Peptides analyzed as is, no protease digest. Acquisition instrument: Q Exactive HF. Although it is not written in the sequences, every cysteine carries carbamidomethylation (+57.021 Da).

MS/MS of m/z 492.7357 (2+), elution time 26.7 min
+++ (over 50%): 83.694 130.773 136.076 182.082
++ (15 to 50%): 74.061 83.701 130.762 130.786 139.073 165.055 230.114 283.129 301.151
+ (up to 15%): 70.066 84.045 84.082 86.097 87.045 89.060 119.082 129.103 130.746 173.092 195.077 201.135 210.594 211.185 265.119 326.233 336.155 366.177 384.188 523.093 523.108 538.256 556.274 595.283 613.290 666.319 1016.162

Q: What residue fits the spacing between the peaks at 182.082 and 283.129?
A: Taking the difference yields 101.047, in agreement with threonine (T), residue mass 101.048.

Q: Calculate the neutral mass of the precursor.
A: M = (m/z − 1.00728) × 2 = 983.457 Da.

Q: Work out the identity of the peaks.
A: 182.082 (y_1 +Y), 283.129 (y_2 +T), 230.114 (b_2 +TQ), 301.151 (b_3 +A), 265.119 (y_2-18), 336.155 (y_3-18), 538.256 (y_5-18), 666.319 (y_6-18), 613.290 (b_6-18), 74.061 (a_1), 173.092 (int TA), 84.045 (Q-17 immonium), 136.076 (Y immonium)

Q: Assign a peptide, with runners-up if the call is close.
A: TQAQTTATY (99%)

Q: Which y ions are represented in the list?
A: y1 and y2.